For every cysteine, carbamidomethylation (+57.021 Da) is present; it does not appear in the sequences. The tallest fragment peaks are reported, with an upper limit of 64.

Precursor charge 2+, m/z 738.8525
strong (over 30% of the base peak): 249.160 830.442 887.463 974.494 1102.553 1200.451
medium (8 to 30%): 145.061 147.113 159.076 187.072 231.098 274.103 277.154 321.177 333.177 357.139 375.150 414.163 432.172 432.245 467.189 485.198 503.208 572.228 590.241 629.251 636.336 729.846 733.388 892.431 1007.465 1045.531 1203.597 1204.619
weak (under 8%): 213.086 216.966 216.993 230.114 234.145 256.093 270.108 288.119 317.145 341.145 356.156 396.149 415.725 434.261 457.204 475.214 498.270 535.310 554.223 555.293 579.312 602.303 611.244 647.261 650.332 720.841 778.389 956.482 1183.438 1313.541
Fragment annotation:
| m/z | ion |
|---|---|
| 147.113 | y1 +K |
| 333.177 | y3 +GE |
| 432.245 | y4 +V |
| 579.312 | y5 +F |
| 636.336 | y6 +G |
| 733.388 | y7 +P |
| 830.442 | y8 +P |
| 415.725 | y8²⁺ |
| 887.463 | y9 +G |
| 974.494 | y10 +S |
| 1045.531 | y11 +A |
| 1102.553 | y12 +G |
| 1203.597 | y13 +T |
| 602.303 | y13²⁺ |
| 145.061 | b2 +SG |
| 274.103 | b3 +E |
| 375.150 | b4 +T |
| 432.172 | b5 +G |
| 503.208 | b6 +A |
| 590.241 | b7 +S |
| 647.261 | b8 +G |
| 956.482 | y10-H2O |
| 256.093 | b3-H2O |
| 357.139 | b4-H2O |
| 414.163 | b5-H2O |
| 485.198 | b6-H2O |
| 572.228 | b7-H2O |
| 629.251 | b8-H2O |
| 475.214 | a6 |
| 729.846 | precursor-H2O²⁺ |
| 159.076 | internal-TG |
| 187.072 | internal-GE |
| 213.086 | internal-ET-H2O |
| 230.114 | internal-TGA |
| 231.098 | internal-ET |
| 270.108 | internal-GET-H2O |
| 288.119 | internal-GET |
| 317.145 | internal-TGAS |
| 498.270 | internal-PPGFV |
| 555.293 | internal-PPGFVG |
Top hit: SGETGASGPPGFVGEK (prob. 99%)
Monoisotopic mass: 1475.6892 Da | Precursor error: +0.8 ppm | Share of listed intensity explained: 68% | Bond coverage: 13 of 15 | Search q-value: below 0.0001 | Protein match: Collagen alpha-2(I) chain (COL1A2, P02465) | Residues: 829-844

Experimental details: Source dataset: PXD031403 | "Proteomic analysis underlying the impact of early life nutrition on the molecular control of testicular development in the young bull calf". The sample originates from Bos taurus. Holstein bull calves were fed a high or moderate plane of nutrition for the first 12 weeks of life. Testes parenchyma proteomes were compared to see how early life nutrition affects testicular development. Experimental condition: material: testes parenchyma. For digestion, trypsin was used. Setup: Q Exactive, HCD.